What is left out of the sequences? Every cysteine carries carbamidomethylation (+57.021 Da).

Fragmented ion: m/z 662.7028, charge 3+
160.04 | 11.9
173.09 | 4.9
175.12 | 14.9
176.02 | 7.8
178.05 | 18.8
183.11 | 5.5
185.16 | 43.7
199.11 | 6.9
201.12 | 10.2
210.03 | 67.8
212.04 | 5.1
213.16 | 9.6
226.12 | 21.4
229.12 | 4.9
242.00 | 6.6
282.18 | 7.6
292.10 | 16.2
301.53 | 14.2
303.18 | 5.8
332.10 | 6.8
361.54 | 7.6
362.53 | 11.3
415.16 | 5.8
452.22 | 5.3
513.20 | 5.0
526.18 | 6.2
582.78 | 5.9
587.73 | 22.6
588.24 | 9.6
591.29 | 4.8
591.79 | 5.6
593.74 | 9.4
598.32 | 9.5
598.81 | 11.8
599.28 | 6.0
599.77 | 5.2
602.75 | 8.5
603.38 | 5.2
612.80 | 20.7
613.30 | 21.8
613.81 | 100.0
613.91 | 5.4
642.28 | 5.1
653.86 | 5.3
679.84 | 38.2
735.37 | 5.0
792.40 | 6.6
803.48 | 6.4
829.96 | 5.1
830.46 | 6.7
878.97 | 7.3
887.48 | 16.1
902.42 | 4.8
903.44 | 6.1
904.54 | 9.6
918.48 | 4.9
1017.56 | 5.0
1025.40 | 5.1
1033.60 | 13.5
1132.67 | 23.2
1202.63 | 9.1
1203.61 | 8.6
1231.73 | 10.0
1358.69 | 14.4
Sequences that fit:
#1 VLN(deam)GNQQVVETSLKQTVK | 65%
#2 VLNGN(deam)QQVVETSLKQTVK | 15%
Positional isomers that this scan does not fully resolve.
Annotation, taking the likeliest candidate:
- 185.16: a2
- 213.16: b2
- 603.38: y5
- 829.96: y15++
- 830.46: y15++ M+1
- 878.97: y16-NH3++
- 887.48: y16++
- 904.54: y8
- 1033.60: y9
- 1132.67: y10
- 1231.73: y11

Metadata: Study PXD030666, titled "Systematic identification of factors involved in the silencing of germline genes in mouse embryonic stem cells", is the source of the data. Biological source: Mus musculus. Sample details: material: embryonic stem cells; genotype: Usp7 knockout; treatment: anti-USP7 immunoprecipitation; extract: USP7 immunoprecipitate. Protein cleavage by trypsin. Acquisition was done on Q Exactive Plus.